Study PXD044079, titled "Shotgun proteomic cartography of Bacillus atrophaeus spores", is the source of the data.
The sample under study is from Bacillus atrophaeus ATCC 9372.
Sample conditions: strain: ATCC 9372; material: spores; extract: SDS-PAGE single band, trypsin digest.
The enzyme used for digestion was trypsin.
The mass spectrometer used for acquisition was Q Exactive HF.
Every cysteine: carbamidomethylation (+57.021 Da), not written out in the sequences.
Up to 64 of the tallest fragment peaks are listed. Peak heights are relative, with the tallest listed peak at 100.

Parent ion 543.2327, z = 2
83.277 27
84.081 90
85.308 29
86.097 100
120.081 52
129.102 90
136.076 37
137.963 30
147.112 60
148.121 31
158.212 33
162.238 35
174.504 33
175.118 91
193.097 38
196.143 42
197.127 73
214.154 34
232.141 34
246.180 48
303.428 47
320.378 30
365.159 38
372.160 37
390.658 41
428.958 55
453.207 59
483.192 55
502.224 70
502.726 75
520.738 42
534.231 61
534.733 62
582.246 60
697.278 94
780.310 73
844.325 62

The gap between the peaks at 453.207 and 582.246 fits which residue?
The gap amounts to 129.039; the matching residue is glutamate (E) at residue mass 129.043.

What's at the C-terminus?
R = arginine.

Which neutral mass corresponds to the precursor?
1084.451 Da. Working: subtract the proton mass 1.00728 from the m/z, then multiply by 2.

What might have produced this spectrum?
QLM[Oxidation]DEYDR [0.99]

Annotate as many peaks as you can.
86.097: immonium L/I, 136.076: immonium Y, 175.118: y1, 214.154: a2, 372.160: b3-NH3, 453.207: y3, 534.231: parent-H2O^2, 534.733: parent-H2O^2 13C, 582.246: y4, 697.278: y5, 780.310: y6-CH4SO, 844.325: y6